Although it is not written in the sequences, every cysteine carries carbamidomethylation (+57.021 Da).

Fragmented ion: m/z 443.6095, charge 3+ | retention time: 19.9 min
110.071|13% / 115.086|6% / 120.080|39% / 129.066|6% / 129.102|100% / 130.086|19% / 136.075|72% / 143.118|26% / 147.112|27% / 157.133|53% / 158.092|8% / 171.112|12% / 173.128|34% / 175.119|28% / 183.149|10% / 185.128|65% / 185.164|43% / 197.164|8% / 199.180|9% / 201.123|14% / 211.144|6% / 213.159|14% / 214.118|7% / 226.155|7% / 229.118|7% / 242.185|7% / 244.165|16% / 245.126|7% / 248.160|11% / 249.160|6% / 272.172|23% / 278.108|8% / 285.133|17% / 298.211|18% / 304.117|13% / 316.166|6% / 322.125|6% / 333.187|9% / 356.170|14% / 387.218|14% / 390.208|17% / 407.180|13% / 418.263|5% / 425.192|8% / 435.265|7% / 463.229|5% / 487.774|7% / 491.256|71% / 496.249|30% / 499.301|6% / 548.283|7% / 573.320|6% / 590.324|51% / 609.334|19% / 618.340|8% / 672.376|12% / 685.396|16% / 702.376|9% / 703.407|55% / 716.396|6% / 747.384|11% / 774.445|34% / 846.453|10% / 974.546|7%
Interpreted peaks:
m/z 147.112: y1
m/z 248.160: y2
m/z 418.263: y4
m/z 618.340: y6
m/z 747.384: y7
m/z 846.453: y8
m/z 974.546: y9
m/z 487.774: y9(2+)
m/z 242.185: b2
m/z 129.102: y1-H2O
m/z 130.086: y1-NH3
m/z 201.123: y4-NH3(2+)
Plausible peptides:
- KILKVEAEGLTK 0.90
Formula: C60H109N15O18; Monoisotopic mass: 1327.8075 Da; Bond coverage: 8 of 11; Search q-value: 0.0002; Stretches of unproven order: K1-I2, A7-E8, G9-L10

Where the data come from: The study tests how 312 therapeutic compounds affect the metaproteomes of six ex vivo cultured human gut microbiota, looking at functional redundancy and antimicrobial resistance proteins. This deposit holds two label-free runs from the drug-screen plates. Ex vivo fecal microbiota cultured with drugs; proteins trypsin-digested; label-free nanoLC-MS/MS on C18 tip column, 1 h gradient, Orbitrap Exploris 480, DDA top-15 HCD. Recorded for this sample: organism: human gut metagenome; material: feces (ex vivo cultured gut microbiota). Protein cleavage by trypsin. Run on Orbitrap Exploris 480, fragmented with HCD.